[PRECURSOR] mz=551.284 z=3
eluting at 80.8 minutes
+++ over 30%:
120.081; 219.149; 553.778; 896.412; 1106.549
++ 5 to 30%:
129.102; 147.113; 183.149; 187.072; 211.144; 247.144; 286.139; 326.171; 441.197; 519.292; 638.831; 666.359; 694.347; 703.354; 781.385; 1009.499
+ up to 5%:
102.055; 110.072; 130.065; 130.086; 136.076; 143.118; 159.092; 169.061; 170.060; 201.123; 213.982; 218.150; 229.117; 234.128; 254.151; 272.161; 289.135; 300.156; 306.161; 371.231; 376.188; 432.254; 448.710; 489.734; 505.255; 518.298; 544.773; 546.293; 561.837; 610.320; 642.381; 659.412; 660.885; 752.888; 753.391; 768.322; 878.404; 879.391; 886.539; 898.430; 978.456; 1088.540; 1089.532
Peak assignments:
147.113 y_1 +K
432.254 y_3 +RE
519.292 y_4 +S
666.359 y_5 +F
781.385 y_6 +D
896.412 y_7 +N[Deamidated]
448.710 y_7++
1009.499 y_8 +I
505.255 y_8++
1106.549 y_9 +P
553.778 y_9++
610.320 y_10++ +L
638.831 y_11++ +G
703.354 y_12++ +E
752.888 y_13++ +V
247.144 b_2 +FV
376.188 b_3 +E
546.293 b_5 +GL
129.102 y_1-H2O
130.086 y_1-NH3
878.404 y_7-H2O
879.391 y_7-NH3
1088.540 y_9-H2O
1089.532 y_9-NH3
544.773 y_9-H2O++
694.347 y_12-H2O++
219.149 a_2
518.298 a_5
169.061 internal EG-H2O
183.149 internal LP-CO
187.072 internal EG
201.123 internal VE-CO
211.144 internal LP
229.117 internal VE
286.139 internal VEG
300.156 internal EGL
326.171 internal PIN[Deamidated]
441.197 internal PIN[Deamidated]D
102.055 immonium E
120.081 immonium F
753.391 y_13++ isotope
Leading candidate: FVEGLPIN[Deamidated]DFSREK
Reliability: 99%
PTMs: deamidation on N8
Molecular formula: C75H114N18O24
Calculated monoisotopic mass: 1650.8253 Da
Intensity explained: 89%
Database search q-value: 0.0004
Source protein: Malate dehydrogenase, cytoplasmic (Mdh1, P14152)
Measured neutral mass: 1650.830 Da
Residues whose order the peaks leave open: R12-E13

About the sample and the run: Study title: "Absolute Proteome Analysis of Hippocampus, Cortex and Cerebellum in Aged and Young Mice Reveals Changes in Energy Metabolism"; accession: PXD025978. Species of origin: Mus musculus. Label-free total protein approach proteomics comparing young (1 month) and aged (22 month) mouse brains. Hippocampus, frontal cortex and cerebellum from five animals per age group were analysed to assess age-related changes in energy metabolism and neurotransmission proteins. The peptides come from proteins digested with trypsin. The instrument in this experiment was Q Exactive HF; ions were fragmented by HCD.